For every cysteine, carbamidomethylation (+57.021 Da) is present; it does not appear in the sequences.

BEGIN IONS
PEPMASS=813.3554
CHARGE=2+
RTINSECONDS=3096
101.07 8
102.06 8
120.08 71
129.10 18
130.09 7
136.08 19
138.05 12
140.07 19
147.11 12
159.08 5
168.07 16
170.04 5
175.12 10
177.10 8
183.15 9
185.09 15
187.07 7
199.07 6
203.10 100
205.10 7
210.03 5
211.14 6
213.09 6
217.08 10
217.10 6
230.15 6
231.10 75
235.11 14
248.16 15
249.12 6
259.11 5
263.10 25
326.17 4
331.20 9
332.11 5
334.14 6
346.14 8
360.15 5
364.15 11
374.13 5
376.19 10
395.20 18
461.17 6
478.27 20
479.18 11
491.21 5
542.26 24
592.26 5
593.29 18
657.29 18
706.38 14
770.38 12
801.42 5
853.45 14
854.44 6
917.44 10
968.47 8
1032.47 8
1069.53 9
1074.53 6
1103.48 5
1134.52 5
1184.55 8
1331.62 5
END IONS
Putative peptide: TEFDTDFLDFM(+15.99)TK (99%)
Formula: C73H104N14O26S | Monoisotopic mass: 1624.6967 Da | Precursor error: -0.3 ppm | Explained intensity: 72% | Protein match: Dynein axonemal heavy chain 8 (DNAH8, Q96JB1) | Position in protein: 420-432 | Organism: Homo sapiens | Precursor neutral mass: 1624.696 Da
Ion assignments:
  102.06 E immonium
  120.08 F immonium
  129.10 y1-18
  130.09 y1-17
  147.11 y1
  199.07 int DT-18
  203.10 a2
  213.09 b2-18
  217.08 int DT
  230.15 y2-18
  231.10 b2
  235.11 int FD-28
  248.16 y2
  263.10 int FD
  331.20 y3-64
  332.11 int DTD
  346.14 int FDT-18
  360.15 b3-18
  364.15 int FDT
  376.19 int DFL
  395.20 y3
  478.27 y4-64
  479.18 int FDTD
  491.21 int DFLD
  542.26 y4
  593.29 y5-64
  657.29 y5
  770.38 y6
  853.45 y7-64
  917.44 y7
  968.47 y8-64
  1032.47 y8
  1069.53 y9-64
  1184.55 y10-64
  1331.62 y11-64

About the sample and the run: The biological source of the sample is Homo sapiens. For digestion, trypsin was used. The technique used to fragment the peptides was HCD.